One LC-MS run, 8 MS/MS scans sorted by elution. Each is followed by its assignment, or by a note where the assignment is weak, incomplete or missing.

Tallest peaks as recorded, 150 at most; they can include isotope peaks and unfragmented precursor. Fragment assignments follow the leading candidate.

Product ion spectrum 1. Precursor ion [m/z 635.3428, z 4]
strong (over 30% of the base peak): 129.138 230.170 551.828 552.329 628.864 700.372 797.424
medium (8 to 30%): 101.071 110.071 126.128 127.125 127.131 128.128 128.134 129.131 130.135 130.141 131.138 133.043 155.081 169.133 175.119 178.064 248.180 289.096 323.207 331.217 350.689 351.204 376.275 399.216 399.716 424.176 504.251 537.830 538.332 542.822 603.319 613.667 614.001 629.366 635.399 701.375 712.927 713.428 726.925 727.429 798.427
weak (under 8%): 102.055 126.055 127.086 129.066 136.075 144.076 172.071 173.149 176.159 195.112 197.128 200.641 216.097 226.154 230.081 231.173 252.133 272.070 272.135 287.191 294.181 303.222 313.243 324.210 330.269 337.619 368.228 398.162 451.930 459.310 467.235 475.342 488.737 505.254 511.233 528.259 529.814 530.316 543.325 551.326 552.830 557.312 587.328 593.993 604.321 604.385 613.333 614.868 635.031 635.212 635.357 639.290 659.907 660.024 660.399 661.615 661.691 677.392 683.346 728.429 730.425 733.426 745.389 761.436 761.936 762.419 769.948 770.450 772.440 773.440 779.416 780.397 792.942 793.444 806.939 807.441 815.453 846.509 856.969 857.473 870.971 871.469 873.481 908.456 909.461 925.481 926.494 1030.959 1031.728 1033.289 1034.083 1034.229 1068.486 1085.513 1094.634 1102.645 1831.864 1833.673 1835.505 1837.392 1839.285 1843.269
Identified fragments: 551.828 = b6^2; 797.424 = y7; 230.170 = cleaved tag; 700.372 = y6; 552.329 = b6^2 M+1; 129.138 = tag reporter; 628.864 = b8^2; 129.131 = tag reporter; 399.216 = y7^2; 130.135 = tag reporter; 128.128 = tag reporter; 331.217 = b1; 169.133 = int PV-CO; 127.131 = tag reporter; 128.134 = tag reporter; 798.427 = y7 M+1; 127.125 = tag reporter; 126.128 = tag reporter; 133.043 = immonium C(cam); 726.925 = b10^2; 701.375 = y6 M+1; 504.251 = y4; 155.081 = int PG; 130.141 = tag reporter; 175.119 = y1; 629.366 = b8^2 M+1; 131.138 = tag reporter; 350.689 = y6^2; 101.071 = immonium Q; 542.822 = b6-H2O^2; 289.096 = int C[+57.0215]Q; 603.319 = y5; 351.204 = int PGPV; 727.429 = b10^2 M+1; 399.716 = y7^2 M+1; 303.222 = a1; 197.128 = int PV; 780.397 = y7-NH3; 772.440 = int PESTK[+229.1629]; 806.939 = b11^2; 908.456 = y8-NH3; 639.290 = int PGPVC[+57.0215]Q; 557.312 = b3; 252.133 = int PGP; 870.971 = b12^2; 272.135 = y2-NH3; 871.469 = b12^2 M+1; 543.325 = b6-H2O^2 M+1; 216.097 = int SQ; 779.416 = y7-H2O; 807.441 = b11^2 M+1; 511.233 = int PGPVC[+57.0215]; 552.830 = b6^2 M+2; 683.346 = y6-NH3; 925.481 = y8; 102.055 = immonium E; 677.392 = b9^2; 294.181 = int PPV; 773.440 = int PESTK[+229.1629] M+1; 909.461 = y8-NH3 M+1; 1068.486 = y9-NH3; 745.389 = b5; 1102.645 = b6; 1085.513 = y9; 127.086 = int PG-CO; 505.254 = y4 M+1; 231.173 = cleaved tag M+1; 195.112 = int PP; 459.310 = int TK[+229.1629]; 604.321 = y5 M+1
Proposed peptide: [+229.1629]-TPESTK[+229.1629]PGPVC[+57.0215]QPPVSQNR with an M+1 precursor (confident, 99%)
Intensity explained: 71%
Bonds covered: 13 of 18

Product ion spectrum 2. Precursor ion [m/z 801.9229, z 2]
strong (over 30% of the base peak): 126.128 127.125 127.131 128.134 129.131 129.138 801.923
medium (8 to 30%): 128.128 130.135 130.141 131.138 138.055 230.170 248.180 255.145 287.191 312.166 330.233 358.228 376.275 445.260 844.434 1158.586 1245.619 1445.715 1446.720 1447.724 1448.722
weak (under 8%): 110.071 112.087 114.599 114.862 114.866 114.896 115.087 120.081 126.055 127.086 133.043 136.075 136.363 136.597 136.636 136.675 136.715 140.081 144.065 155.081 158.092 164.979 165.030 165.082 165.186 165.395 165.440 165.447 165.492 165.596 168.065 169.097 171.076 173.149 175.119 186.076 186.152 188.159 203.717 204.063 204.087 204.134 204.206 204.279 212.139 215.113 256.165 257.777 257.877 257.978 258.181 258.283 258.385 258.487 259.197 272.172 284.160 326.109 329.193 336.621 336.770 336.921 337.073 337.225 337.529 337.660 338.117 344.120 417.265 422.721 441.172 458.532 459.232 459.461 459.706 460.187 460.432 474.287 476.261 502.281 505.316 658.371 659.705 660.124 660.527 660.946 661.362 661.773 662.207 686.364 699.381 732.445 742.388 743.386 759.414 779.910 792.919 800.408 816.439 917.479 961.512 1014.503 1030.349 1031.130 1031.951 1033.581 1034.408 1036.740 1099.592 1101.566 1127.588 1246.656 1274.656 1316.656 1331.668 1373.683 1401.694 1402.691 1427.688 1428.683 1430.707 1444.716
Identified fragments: 801.923 = parent^2; 129.138 = tag reporter; 129.131 = tag reporter; 127.131 = tag reporter; 126.128 = tag reporter; 128.134 = tag reporter; 127.125 = tag reporter; 128.128 = tag reporter; 130.135 = tag reporter; 230.170 = cleaved tag; 130.141 = tag reporter; 844.434 = b8; 312.166 = y3-NH3; 287.191 = b1; 358.228 = b2; 1245.619 = y13; 255.145 = y2-NH3; 330.233 = a2; 131.138 = tag reporter; 445.260 = b3; 1158.586 = y12; 1101.566 = y11; 759.414 = y7; 502.281 = b4; 175.119 = y1; 1014.503 = b10; 743.386 = b7; 816.439 = a8; 1127.588 = b11; 686.364 = b6; 120.081 = immonium F; 792.919 = parent-H2O^2; 284.160 = int P[+15.9949]GL; 1316.656 = y14; 112.087 = immonium R-NH3; 917.479 = y9; 272.172 = y2; 658.371 = a6; 329.193 = y3; 417.265 = a3; 1099.592 = a11; 1274.656 = b12; 742.388 = y7-NH3; 459.232 = y4-NH3; 259.197 = a1; 158.092 = y1-NH3; 476.261 = y4; 1331.668 = b13; 1246.656 = a12; 474.287 = a4
Proposed peptide: [+229.1629]-GASGP[+15.9949]AGTP[+15.9949]GLFGPR (likely, 75%) or something unlisted (unlikely, 25%)

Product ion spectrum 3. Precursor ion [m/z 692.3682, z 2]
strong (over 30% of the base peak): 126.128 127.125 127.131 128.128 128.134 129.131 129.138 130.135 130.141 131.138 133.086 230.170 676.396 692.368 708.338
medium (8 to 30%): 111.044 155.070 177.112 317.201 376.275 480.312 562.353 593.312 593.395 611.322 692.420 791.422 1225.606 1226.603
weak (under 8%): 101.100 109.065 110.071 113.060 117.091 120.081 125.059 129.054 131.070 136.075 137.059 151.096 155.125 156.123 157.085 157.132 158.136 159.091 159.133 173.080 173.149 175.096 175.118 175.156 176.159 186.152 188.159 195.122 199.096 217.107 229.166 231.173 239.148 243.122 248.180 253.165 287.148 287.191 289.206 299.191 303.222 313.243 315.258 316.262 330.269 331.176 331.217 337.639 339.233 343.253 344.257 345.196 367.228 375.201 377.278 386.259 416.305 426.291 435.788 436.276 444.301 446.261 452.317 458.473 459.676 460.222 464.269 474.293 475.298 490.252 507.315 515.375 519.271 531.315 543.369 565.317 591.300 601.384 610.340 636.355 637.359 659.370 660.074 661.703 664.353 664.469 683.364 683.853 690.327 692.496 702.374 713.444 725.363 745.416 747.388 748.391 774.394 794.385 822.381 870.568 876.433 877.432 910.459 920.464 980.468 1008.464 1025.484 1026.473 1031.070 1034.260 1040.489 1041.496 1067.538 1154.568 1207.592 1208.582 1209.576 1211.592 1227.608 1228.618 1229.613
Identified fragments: 130.141 = tag reporter; 131.138 = tag reporter; 230.170 = cleaved tag; 127.131 = tag reporter; 128.134 = tag reporter; 129.131 = tag reporter; 128.128 = tag reporter; 129.138 = tag reporter; 692.368 = parent^2; 126.128 = tag reporter; 127.125 = tag reporter; 130.135 = tag reporter; 708.338 = b4; 676.396 = y3; 376.275 = y1; 317.201 = b1; 593.312 = b3; 562.353 = y2; 791.422 = y4; 822.381 = b5; 464.269 = b2; 565.317 = a3; 289.206 = a1; 436.276 = a2; 231.173 = cleaved tag M+1; 920.464 = y5; 683.364 = parent-H2O^2; 659.370 = y3-NH3; 1067.538 = y6; 1008.464 = b6; 980.468 = a6; 774.394 = y4-NH3; 159.091 = immonium W; 377.278 = y1 M+1; 690.327 = b4-H2O; 120.081 = immonium F; 683.853 = parent-NH3^2; 794.385 = a5; 446.261 = b2-H2O
Proposed peptide: [+229.1629]-SFEN[+0.9840]NWK[+229.1629] (confident, 99%)
Intensity explained: 71%
Bonds covered: 6 of 6

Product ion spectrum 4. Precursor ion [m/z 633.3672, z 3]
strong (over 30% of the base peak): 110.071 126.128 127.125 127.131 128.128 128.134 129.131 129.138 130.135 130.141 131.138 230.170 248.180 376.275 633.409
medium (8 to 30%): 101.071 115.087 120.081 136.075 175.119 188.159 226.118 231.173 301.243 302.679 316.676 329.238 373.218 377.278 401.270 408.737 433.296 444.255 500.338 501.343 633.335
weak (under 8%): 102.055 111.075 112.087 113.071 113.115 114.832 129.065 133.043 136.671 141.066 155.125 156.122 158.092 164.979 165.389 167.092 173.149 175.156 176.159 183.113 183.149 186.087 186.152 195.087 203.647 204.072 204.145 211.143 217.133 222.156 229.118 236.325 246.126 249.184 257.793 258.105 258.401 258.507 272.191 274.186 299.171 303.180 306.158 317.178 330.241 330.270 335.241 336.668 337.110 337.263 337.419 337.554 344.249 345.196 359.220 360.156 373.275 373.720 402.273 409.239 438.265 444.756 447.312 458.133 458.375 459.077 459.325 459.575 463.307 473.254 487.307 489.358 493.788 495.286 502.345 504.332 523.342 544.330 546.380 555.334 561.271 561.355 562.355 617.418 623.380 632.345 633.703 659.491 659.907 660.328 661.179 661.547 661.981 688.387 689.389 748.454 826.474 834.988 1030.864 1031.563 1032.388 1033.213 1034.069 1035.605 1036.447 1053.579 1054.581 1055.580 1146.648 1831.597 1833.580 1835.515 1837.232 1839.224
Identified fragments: 230.170 = cleaved tag; 129.138 = tag reporter; 127.131 = tag reporter; 130.135 = tag reporter; 128.128 = tag reporter; 128.134 = tag reporter; 110.071 = immonium H; 126.128 = tag reporter; 129.131 = tag reporter; 127.125 = tag reporter; 376.275 = y1; 130.141 = tag reporter; 131.138 = tag reporter; 408.737 = b6^2; 136.075 = immonium Y; 444.255 = b7^2; 316.676 = b4^2; 433.296 = y2; 373.218 = b5^2; 377.278 = y1 M+1; 231.173 = cleaved tag M+1; 444.756 = b7^2 M+1; 546.380 = y3; 409.239 = b6^2 M+1; 493.788 = b8^2; 317.178 = b4^2 M+1; 373.720 = b5^2 M+1; 617.418 = y4; 748.454 = y5; 495.286 = b3; 111.075 = immonium H M+1; 438.265 = b2
Proposed peptide: [+229.1629]-AHGHLAAVYMALGK[+229.1629] with an M+1 precursor (confident, 99%)
Intensity explained: 60%
Bonds covered: 12 of 13

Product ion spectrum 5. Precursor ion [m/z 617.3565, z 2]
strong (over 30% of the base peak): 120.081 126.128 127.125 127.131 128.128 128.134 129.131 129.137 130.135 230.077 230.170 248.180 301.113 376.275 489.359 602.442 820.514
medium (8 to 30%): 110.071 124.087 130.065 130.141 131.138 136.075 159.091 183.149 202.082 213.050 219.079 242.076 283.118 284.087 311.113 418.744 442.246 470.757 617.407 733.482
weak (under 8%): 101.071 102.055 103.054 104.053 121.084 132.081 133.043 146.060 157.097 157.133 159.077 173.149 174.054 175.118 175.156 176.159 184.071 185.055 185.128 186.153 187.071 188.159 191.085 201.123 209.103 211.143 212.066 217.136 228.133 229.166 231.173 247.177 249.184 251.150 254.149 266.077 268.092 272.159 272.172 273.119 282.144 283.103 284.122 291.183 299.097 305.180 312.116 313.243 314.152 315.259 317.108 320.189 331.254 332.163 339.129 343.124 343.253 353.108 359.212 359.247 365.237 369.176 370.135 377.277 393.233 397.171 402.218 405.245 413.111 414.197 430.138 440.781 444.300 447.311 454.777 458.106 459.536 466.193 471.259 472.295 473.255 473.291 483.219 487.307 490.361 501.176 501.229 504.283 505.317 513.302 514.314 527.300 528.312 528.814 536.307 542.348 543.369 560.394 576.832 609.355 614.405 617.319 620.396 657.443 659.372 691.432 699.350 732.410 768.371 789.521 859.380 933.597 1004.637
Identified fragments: 230.077 = b2; 376.275 = y1; 301.113 = b3; 489.359 = y2; 129.131 = tag reporter; 128.134 = tag reporter; 230.170 = cleaved tag; 129.137 = tag reporter; 130.135 = tag reporter; 127.131 = tag reporter; 128.128 = tag reporter; 127.125 = tag reporter; 126.128 = tag reporter; 602.442 = y3; 820.514 = y5; 130.141 = tag reporter; 131.138 = tag reporter; 733.482 = y4; 284.087 = b3-NH3; 202.082 = a2; 213.050 = b2-NH3; 219.079 = int SM; 933.597 = y6; 283.103 = b3-H2O; 273.119 = a3; 104.053 = immonium M; 332.163 = int LSM; 157.133 = int AL-CO; 201.123 = int LS; 414.197 = b4; 314.152 = int LSM-H2O; 185.128 = int AL; 254.149 = int ALS-H2O; 212.066 = b2-H2O; 191.085 = int SM-CO; 231.173 = cleaved tag M+1; 377.277 = y1 M+1; 272.159 = int ALS; 187.071 = int DA; 483.219 = b5-H2O; 159.077 = int DA-CO; 501.229 = b5; 359.247 = y1-NH3; 1004.637 = y7; 397.171 = b4-NH3; 490.361 = y2 M+1
Proposed peptide: NDALSMIIK[+229.1629] (confident, 99%)
Intensity explained: 68%
Bonds covered: 7 of 8

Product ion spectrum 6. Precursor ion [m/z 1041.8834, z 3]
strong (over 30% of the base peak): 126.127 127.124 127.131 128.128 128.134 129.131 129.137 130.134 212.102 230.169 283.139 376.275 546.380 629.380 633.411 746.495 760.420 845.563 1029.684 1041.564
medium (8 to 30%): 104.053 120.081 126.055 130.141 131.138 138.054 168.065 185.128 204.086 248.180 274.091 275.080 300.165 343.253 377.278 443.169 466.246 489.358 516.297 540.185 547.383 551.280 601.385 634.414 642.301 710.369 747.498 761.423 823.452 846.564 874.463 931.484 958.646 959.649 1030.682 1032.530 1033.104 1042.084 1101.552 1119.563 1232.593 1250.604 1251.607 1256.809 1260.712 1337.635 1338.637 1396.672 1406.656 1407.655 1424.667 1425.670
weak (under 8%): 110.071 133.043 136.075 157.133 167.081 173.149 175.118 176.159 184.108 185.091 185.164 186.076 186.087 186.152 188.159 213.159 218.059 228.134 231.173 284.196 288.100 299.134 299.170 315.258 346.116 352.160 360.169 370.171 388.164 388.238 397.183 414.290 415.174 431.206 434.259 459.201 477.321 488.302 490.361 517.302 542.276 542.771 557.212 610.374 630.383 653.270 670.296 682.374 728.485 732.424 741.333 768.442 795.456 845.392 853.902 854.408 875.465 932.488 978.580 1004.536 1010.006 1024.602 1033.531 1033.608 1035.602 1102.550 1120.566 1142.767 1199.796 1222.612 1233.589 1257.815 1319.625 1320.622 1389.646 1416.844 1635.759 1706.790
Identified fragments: 376.275 = y1; 230.169 = cleaved tag; 129.137 = tag reporter; 130.134 = tag reporter; 546.380 = y3; 633.411 = y4; 746.495 = y5; 128.134 = tag reporter; 127.131 = tag reporter; 129.131 = tag reporter; 128.128 = tag reporter; 126.127 = tag reporter; 127.124 = tag reporter; 845.563 = y6; 629.380 = b4; 283.139 = int PNA; 760.420 = b5; 1029.684 = y8; 212.102 = int PN; 1424.667 = b12; 516.297 = b3; 489.358 = y2; 874.463 = b6; 1032.530 = b8; 958.646 = y7; 1250.604 = b10; 1337.635 = b11; 1119.563 = b9; 747.498 = y5 M+1; 130.141 = tag reporter; 1406.656 = b12-H2O; 1425.670 = b12 M+1; 275.080 = int C[+57.0215]GG; 634.414 = y4 M+1; 547.383 = y3 M+1; 131.138 = tag reporter; 104.053 = immonium M; 846.564 = y6 M+1; 1030.682 = y8 M+1; 931.484 = b7; 1101.552 = b9-H2O; 1338.637 = b11 M+1; 1251.607 = b10 M+1; 601.385 = a4; 377.278 = y1 M+1; 1407.655 = b12-H2O M+1; 185.128 = int IA; 443.169 = int PNAC[+57.0215]; 1256.809 = y11; 959.649 = y7 M+1; 1232.593 = b10-H2O; 1396.672 = a12; 761.423 = b5 M+1; 1120.566 = b9 M+1; 388.238 = b2; 630.383 = b4 M+1; 299.170 = int GGIA; 184.108 = int PN-CO; 557.212 = int PNAC[+57.0215]GG; 1004.536 = a8; 1102.550 = b9-H2O M+1; 875.465 = b6 M+1; 1033.531 = b8 M+1; 370.171 = int SPNA; 1233.589 = b10-H2O M+1; 218.059 = int C[+57.0215]G; 284.196 = int ALV; 231.173 = cleaved tag M+1; 1416.844 = y12; 1319.625 = b11-H2O; 488.302 = a3; 133.043 = immonium C(cam); 167.081 = int SP-H2O; 185.164 = int LV-CO; 346.116 = int NAC[+57.0215]; 932.488 = b7 M+1; 228.134 = int GGI; 1320.622 = b11-H2O M+1; 388.164 = int C[+57.0215]GGI; 732.424 = a5; 1635.759 = b14; 517.302 = b3 M+1; 213.159 = int LV; 490.361 = y2 M+1; 1222.612 = a10; 157.133 = int IA-CO; 728.485 = y5-H2O; 1257.815 = y11 M+1; 185.091 = int SP; 186.087 = int NA; 1142.767 = y9; 1706.790 = b15; 1199.796 = y10; 299.134 = int SPN
Proposed peptide: [+229.1629]-GTQLMNGTSMSSPNAC[+57.0215]GGIALVLSGLK[+229.1629] with an M+1 precursor (confident, 99%)
Intensity explained: 80%
Bonds covered: 24 of 26

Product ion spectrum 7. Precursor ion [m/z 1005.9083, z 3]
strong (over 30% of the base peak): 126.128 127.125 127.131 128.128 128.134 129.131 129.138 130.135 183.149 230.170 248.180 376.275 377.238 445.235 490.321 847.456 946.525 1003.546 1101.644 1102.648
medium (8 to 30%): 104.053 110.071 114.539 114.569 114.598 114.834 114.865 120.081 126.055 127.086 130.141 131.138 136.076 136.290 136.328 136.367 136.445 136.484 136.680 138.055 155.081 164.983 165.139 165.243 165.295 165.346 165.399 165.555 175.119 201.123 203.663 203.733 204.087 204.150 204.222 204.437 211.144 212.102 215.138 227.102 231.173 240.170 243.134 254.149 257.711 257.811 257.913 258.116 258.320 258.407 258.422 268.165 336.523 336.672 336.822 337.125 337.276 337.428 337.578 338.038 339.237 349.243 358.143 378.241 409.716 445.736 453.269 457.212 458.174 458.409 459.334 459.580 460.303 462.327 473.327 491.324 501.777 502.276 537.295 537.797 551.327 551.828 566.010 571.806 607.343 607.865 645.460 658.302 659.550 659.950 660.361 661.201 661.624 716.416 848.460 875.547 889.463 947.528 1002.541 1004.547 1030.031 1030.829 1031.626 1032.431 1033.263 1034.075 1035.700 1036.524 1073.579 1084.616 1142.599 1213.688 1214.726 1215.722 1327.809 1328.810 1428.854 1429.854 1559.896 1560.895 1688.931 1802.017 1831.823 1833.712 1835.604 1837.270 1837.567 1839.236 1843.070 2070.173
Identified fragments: 230.170 = cleaved tag; 1101.644 = y7; 377.238 = b1; 129.138 = tag reporter; 130.135 = tag reporter; 128.134 = tag reporter; 490.321 = b2; 127.131 = tag reporter; 128.128 = tag reporter; 1003.546 = b7; 129.131 = tag reporter; 946.525 = b6; 1102.648 = y7 M+1; 126.128 = tag reporter; 127.125 = tag reporter; 376.275 = y1; 847.456 = b5; 551.327 = y7^2; 716.416 = b4; 130.141 = tag reporter; 1214.726 = y8; 131.138 = tag reporter; 349.243 = a1; 947.528 = b6 M+1; 120.081 = immonium F; 1213.688 = b9; 462.327 = a2; 358.143 = int PEM; 104.053 = immonium M; 268.165 = int GPI; 1004.547 = b7 M+1; 848.460 = b5 M+1; 1688.931 = y12; 1327.809 = y9; 491.324 = b2 M+1; 1428.854 = y10; 1559.896 = y11; 457.212 = int PEMV; 875.547 = y5; 1215.722 = y8 M+1; 378.241 = b1 M+1; 1429.854 = y10 M+1; 453.269 = int PILE; 551.828 = y7^2 M+1; 607.865 = y8^2; 231.173 = cleaved tag M+1; 1560.895 = y11 M+1; 1802.017 = y13; 645.460 = y3; 254.149 = int VGP; 1328.810 = y9 M+1
Proposed peptide: [+229.1629]-FIPEMVGPILEMTLIPETELRK[+229.1629] with an M+1 precursor (confident, 99%)
Intensity explained: 54%
Bonds covered: 16 of 21

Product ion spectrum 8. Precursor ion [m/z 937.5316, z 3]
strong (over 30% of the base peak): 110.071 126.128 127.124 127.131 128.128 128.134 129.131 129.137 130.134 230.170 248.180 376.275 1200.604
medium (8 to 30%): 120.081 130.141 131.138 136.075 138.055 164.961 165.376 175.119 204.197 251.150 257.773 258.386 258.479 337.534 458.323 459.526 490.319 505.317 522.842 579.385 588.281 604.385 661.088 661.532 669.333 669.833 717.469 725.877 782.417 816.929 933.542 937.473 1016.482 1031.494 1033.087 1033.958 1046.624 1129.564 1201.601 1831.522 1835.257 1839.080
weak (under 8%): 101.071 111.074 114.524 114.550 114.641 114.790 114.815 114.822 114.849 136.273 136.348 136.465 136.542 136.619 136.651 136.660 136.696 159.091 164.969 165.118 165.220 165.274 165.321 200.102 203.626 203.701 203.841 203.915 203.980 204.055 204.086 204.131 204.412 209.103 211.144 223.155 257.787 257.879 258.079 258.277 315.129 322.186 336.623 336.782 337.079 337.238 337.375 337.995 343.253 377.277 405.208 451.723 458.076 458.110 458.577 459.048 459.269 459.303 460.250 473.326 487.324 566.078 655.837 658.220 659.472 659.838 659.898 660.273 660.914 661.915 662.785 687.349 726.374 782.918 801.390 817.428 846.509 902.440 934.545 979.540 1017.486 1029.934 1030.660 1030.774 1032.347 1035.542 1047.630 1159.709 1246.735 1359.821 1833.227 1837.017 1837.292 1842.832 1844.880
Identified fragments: 110.071 = immonium H; 230.170 = cleaved tag; 130.134 = tag reporter; 129.137 = tag reporter; 128.134 = tag reporter; 127.131 = tag reporter; 129.131 = tag reporter; 376.275 = y1; 127.124 = tag reporter; 126.128 = tag reporter; 128.128 = tag reporter; 1200.604 = b9; 131.138 = tag reporter; 130.141 = tag reporter; 669.333 = b10^2; 505.317 = y2; 1016.482 = b7; 1201.601 = b9 M+1; 669.833 = b10^2 M+1; 933.542 = y6; 604.385 = y3; 1046.624 = y7; 1129.564 = b8; 588.281 = b3; 816.929 = b13-H2O^2; 725.877 = b11^2; 717.469 = y4; 782.417 = b12^2; 377.277 = y1 M+1; 1246.735 = y9; 1359.821 = y10; 687.349 = b4; 801.390 = b5; 846.509 = y5; 782.918 = b12^2 M+1; 111.074 = immonium H M+1; 1159.709 = y8; 726.374 = b11^2 M+1; 1047.630 = y7 M+1; 817.428 = b13-H2O^2 M+1; 322.186 = int LAH; 902.440 = b6; 1017.486 = b7 M+1; 934.545 = y6 M+1
Proposed peptide: [+229.1629]-NEDVNTNLAHLLSILSELVEK[+229.1629] with an M+1 precursor (confident, 99%)
Intensity explained: 54%
Bonds covered: 18 of 20

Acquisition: The sample under study is from Mus musculus. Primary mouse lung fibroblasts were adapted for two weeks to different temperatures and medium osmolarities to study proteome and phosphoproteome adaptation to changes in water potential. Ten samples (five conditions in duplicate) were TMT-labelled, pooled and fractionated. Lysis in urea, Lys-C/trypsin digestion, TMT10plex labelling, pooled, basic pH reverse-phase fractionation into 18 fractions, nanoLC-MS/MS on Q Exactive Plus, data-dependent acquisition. Recorded for this sample: material: primary lung fibroblasts; tmt channels: control, hypoosmotic, hyperosmotic, low temperature, high temperature (duplicates) mixed in one run. The protein sample was treated with trypsin for digestion. How were the ions fragmented? By HCD.